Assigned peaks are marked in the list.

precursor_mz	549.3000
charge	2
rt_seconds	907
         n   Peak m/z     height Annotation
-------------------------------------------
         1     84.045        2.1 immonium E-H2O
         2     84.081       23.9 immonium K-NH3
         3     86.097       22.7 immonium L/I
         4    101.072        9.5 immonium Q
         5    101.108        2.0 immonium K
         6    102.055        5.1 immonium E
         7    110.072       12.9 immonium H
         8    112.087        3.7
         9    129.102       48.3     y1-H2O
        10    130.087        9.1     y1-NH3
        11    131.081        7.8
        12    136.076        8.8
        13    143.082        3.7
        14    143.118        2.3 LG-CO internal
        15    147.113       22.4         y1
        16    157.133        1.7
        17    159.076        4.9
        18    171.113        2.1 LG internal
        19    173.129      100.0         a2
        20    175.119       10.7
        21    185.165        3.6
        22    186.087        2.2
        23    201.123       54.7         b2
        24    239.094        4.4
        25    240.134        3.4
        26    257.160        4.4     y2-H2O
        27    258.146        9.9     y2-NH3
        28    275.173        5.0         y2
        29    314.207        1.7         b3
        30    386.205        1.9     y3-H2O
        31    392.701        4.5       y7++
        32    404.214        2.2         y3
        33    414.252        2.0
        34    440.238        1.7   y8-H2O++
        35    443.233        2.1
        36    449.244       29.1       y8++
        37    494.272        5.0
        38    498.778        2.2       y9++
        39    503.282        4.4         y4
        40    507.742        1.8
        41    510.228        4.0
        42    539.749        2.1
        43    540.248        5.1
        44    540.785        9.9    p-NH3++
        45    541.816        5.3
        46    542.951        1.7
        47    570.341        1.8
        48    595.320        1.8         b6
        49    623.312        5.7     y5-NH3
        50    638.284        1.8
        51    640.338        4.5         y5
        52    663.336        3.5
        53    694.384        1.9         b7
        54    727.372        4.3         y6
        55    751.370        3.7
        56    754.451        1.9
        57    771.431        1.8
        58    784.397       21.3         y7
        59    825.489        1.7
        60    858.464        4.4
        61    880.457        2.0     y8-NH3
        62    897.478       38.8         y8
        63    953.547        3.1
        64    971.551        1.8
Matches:
  TVLGSHVEQK: very high
Modified residues: none | Elemental formula: C47H80N14O16 | Monoisotopic mass: 1096.5877 Da | Mass error: -2.0 ppm | Share of listed intensity explained: 81% | Bond coverage: 9 of 9 | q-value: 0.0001

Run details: The proteins underwent trypsin digestion.